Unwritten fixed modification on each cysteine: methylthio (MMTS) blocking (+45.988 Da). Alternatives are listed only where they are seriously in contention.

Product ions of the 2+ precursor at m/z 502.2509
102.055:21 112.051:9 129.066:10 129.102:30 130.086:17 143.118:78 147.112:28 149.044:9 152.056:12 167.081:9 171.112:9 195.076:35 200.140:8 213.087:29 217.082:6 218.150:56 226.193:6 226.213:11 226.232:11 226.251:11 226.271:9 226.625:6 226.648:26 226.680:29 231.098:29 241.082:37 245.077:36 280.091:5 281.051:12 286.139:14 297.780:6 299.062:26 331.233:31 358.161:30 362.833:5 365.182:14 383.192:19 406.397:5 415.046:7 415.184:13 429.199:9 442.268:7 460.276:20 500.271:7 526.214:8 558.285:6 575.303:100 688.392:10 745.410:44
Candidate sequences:
1. EEGIDELAK, confident
Elemental formula: C42H70N10O18; Calculated monoisotopic mass: 1002.4870 Da; Precursor error: +0.3 ppm; Intensity explained: 66%; Bond coverage: 7 of 8; Taxon: Homo sapiens; Precursor neutral mass: 1002.487 Da; Residues whose order the peaks leave open: none
Assigned peaks: 102.055: a_1, 129.102: y_1-H2O, 130.086: y_1-NH3, 143.118: internal-GI-CO, 147.112: y_1, 171.112: internal-GI, 200.140: y_2-H2O, 217.082: internal-DE-CO, 218.150: y_2, 231.098: a_2, 241.082: b_2-H2O, 245.077: internal-DE, 286.139: internal-GID, 331.233: y_3, 358.161: internal-IDE, 415.184: internal-EGID, 429.199: b_4, 442.268: y_4-H2O, 460.276: y_4, 526.214: b_5-H2O, 558.285: y_5-NH3, 575.303: y_5, 688.392: y_6, 745.410: y_7

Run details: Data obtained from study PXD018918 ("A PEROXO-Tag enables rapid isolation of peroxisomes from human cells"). This sample is of Homo sapiens origin. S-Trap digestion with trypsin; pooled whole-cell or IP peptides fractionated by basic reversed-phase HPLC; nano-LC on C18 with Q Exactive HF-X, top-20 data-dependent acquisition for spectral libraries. Sample conditions: strain: HEK293T; material: whole-cell lysate; extract: none (whole-cell digest); pool: Control-PEROXO and HA-PEROXO cells combined, high pH fractionated. The enzyme used for digestion was trypsin. The mass spectrometer was Q Exactive HF-X.